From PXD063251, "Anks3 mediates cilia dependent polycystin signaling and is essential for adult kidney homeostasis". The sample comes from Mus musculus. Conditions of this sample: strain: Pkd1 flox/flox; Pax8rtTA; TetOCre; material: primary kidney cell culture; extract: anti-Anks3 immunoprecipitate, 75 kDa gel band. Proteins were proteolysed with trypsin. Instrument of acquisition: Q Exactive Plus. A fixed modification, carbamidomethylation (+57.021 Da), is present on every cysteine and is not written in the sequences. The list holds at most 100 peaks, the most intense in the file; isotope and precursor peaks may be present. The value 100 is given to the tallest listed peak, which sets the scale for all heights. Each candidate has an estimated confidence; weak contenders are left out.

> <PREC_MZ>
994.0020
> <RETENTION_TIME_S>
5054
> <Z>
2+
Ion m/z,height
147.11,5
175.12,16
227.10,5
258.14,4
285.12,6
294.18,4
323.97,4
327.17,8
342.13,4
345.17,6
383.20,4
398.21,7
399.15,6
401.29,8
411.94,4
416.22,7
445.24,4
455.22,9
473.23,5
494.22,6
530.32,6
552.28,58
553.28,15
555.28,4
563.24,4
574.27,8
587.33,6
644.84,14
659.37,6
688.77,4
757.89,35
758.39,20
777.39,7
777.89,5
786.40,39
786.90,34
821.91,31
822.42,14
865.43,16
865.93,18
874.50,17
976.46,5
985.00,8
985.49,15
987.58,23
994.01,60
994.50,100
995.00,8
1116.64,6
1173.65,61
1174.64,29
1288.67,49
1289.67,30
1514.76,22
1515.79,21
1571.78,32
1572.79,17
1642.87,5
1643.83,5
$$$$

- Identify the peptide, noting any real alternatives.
  SGLSAGPEN[Deamidated]GELSKEELIR
Est. probability: 99%
Competing matches: none close

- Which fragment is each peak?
  y1 +R 175.12, y3 +LI 401.29, y4 +E 530.32, y5 +E 659.37, y7 +SK 874.50, y8 +L 987.58, y9 +E 1116.64, y10 +G 1173.65, y10^2 587.33, y11 +N[Deamidated] 1288.67, y11^2 644.84, y13 +PE 1514.76, y13^2 757.89, y14 +G 1571.78, y14^2 786.40, y15^2 +A 821.91, y16^2 +S 865.43, b3 +SGL 258.14, b4 +S 345.17, b5 +A 416.22, b6 +G 473.23, y14-H2O^2 777.39, b4-H2O 327.17, b5-H2O 398.21, b6-H2O 455.22, b7-H2O 552.28, a6 445.24, precursor-H2O^2 985.00, precursor-NH3^2 985.49, internal-PE 227.10, internal-GPEN[Deamidated] 399.15, b7-H2O 13C 553.28, y13^2 13C 758.39, y14-H2O^2 13C 777.89, y14^2 13C 786.90, y15^2 13C 822.42, y16^2 13C 865.93, y11 13C 1289.67, y14 13C 1572.79

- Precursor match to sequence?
  Error in ppm: -0.6 (calculated m/z 994.0026).

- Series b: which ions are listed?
  b3, b4, b5 and b6.

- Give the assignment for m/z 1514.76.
  m/z 1514.76 is identified as y13, representing the last 13 residues (PENGELSKEELIR), charge 1+.